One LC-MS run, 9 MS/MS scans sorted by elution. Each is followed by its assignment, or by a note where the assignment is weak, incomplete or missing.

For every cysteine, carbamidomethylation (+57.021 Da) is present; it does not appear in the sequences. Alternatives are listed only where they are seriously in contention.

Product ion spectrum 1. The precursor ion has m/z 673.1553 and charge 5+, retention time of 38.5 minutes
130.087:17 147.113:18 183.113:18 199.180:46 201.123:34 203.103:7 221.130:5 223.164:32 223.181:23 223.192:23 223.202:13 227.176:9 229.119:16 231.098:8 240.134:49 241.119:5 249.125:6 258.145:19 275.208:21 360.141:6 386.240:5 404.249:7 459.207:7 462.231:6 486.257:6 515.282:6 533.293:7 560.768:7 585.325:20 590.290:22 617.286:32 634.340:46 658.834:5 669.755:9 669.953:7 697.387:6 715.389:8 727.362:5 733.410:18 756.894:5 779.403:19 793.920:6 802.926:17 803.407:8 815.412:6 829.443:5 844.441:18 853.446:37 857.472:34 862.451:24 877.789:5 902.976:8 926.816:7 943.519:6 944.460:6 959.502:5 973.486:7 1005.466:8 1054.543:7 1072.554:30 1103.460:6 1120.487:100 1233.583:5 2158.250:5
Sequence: unknown

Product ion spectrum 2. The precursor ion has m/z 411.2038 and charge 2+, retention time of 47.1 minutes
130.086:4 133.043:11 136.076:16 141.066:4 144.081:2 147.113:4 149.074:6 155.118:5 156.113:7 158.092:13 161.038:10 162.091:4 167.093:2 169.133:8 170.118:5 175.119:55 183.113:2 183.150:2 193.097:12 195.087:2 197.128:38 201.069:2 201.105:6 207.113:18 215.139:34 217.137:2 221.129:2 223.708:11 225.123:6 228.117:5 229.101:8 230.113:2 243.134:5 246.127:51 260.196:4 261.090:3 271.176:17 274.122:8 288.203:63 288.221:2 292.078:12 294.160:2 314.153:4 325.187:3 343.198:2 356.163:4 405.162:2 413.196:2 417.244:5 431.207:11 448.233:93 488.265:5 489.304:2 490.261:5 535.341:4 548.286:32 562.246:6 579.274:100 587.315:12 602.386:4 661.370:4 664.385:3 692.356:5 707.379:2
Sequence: CLCGALK [40%]
Peaks accounted for: 130.086 is y1-NH3, 133.043 is a1, 147.113 is y1, 246.127 is a2, 260.196 is y2, 274.122 is b2, 548.286 is y5, 661.370 is y6

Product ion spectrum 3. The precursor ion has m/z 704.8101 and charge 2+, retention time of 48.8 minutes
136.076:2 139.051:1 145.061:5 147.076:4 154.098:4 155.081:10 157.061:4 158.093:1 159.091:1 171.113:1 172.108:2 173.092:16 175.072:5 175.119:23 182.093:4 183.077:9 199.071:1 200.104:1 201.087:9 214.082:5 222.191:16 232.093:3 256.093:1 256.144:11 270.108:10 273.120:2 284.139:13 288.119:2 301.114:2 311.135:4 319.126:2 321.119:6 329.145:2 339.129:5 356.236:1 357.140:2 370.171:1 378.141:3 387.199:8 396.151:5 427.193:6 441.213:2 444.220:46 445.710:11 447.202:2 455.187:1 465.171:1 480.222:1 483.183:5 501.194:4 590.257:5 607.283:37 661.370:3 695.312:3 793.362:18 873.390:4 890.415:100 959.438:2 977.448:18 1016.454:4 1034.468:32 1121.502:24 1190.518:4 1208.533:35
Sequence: no confident match

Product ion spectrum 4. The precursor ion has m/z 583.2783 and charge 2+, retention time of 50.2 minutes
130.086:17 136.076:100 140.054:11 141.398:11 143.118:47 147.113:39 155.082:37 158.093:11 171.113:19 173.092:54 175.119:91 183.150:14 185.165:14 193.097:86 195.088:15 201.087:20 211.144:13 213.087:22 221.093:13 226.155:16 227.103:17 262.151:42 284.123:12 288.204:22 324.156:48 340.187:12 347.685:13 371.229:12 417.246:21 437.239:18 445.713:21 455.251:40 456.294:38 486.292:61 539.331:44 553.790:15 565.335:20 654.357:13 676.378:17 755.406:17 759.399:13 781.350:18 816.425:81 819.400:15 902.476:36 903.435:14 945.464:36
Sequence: GYEGGGLDEIR [95%]
Peaks accounted for: 136.076 is imm. Y, 158.093 is y1-NH3, 175.119 is y1, 193.097 is a2, 221.093 is b2, 288.204 is y2, 417.246 is y3, 759.399 is y7, 816.425 is y8, 945.464 is y9

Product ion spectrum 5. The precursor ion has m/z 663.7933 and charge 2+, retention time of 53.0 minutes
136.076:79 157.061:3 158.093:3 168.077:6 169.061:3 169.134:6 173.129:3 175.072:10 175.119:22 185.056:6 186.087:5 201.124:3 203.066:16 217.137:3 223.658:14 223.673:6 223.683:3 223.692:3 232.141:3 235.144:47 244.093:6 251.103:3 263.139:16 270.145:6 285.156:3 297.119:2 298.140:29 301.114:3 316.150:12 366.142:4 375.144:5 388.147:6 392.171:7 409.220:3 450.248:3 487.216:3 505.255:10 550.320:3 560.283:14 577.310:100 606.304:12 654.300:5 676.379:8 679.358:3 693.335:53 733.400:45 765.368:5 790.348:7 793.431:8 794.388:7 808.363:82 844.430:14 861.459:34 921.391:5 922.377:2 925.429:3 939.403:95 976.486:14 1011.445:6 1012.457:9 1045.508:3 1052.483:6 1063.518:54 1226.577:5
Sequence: unknown

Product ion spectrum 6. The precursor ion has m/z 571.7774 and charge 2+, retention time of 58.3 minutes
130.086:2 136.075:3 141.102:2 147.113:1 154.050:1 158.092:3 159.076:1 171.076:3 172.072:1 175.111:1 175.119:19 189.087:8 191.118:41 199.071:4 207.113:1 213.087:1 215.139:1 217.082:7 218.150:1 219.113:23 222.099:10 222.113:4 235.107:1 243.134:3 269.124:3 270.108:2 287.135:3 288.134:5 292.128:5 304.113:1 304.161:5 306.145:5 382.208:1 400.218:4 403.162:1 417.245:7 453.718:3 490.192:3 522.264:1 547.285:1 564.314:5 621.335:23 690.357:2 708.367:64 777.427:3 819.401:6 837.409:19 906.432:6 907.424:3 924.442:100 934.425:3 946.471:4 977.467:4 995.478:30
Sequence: FASDEASIFR [45%]
Peaks accounted for: 158.092 is y1-NH3, 159.076 is int AS, 175.119 is y1, 191.118 is a2, 219.113 is b2, 288.134 is b3-H2O, 306.145 is b3, 403.162 is b4-H2O, 453.718 is y8-H2O++, 819.401 is y7-H2O, 837.409 is y7, 906.432 is y8-H2O, 924.442 is y8, 977.467 is y9-H2O, 995.478 is y9

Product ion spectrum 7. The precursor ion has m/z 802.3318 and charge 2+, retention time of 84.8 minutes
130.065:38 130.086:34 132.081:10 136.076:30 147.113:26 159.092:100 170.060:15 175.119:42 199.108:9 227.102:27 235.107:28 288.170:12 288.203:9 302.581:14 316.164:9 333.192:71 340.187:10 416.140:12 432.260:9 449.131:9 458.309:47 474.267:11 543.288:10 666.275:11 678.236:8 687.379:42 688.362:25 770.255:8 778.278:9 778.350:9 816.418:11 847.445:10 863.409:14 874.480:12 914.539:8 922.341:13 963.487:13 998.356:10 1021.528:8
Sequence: unknown

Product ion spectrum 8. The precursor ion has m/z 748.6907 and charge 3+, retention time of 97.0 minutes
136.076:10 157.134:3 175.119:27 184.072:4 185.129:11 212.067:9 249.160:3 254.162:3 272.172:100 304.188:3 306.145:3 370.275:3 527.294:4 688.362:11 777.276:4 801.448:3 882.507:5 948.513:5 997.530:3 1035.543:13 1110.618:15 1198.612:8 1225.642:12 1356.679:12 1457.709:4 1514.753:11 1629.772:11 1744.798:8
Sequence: no reliable match

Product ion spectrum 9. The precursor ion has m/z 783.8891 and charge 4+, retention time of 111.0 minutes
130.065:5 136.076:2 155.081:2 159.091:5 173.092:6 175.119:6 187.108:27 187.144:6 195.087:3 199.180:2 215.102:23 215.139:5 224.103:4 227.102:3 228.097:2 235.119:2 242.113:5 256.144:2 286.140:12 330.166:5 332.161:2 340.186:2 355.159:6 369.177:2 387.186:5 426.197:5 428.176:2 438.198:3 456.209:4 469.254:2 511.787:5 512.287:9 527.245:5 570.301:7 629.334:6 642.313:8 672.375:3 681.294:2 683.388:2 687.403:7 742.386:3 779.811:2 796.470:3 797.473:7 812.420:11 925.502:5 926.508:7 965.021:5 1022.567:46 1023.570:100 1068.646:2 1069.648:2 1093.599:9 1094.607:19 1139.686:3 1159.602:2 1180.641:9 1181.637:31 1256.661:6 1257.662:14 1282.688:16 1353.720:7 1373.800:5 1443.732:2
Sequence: GHENATAENGPWVITLDAPSFIAVMQHAR [90%]
Peaks accounted for: 159.091 is imm. W, 175.119 is y1, 195.087 is b2, 256.144 is y4++, 642.313 is y5, 681.294 is b7, 812.420 is y7, 925.502 is y8, 1159.602 is y10, 1256.661 is y11
Probably co-isolated: DVATSAPELLTFFR (2+, m/z 783.91): 215.102 is b2, 286.140 is b3, 387.186 is b4, 469.254 is y3, 570.301 is y4, 683.388 is y5, 796.470 is y6, 1022.567 is y8, 1093.599 is y9, 1180.641 is y10

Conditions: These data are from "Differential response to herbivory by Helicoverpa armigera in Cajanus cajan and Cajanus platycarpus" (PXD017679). organism=Cajanus cajan. The sample: material: leaf. The protease used was trypsin. The experiment used Q Exactive HF as its mass spectrometer.